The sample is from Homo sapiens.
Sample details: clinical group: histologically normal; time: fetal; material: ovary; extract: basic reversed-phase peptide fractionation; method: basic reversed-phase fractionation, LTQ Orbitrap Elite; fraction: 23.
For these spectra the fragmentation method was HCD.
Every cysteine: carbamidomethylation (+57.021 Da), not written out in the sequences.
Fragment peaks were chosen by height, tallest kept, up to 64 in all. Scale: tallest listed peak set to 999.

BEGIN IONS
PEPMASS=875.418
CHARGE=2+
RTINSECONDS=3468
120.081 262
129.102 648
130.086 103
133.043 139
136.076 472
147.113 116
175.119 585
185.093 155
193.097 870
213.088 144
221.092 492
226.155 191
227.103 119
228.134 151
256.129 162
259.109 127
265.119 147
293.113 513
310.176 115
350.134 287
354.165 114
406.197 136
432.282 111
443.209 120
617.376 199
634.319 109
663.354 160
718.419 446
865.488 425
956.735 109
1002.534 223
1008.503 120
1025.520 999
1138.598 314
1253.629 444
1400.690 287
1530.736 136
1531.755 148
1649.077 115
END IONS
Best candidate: GYEFDICFTSVQKR
Confidence: near certain, 99%
Modifications: only the fixed ones
Molecular formula: C78H116N20O24S
Bonds covered: 9 of 13
Source protein: Phosphoglycerate mutase 1 (PGAM1, P18669)
Taxon: Homo sapiens
Precursor neutral mass: 1748.821 Da
Matched peaks:
mz,ion
120.081,Imm-F
133.043,Imm-C(cam)
136.076,Imm-Y
175.119,y1
193.097,a2
221.092,b2
228.134,int. VQ
265.119,int. YE-CO
293.113,int. YE
350.134,b3
617.376,y5
718.419,y6
865.488,y7
1025.520,y8
1138.598,y9
1253.629,y10
1400.690,y11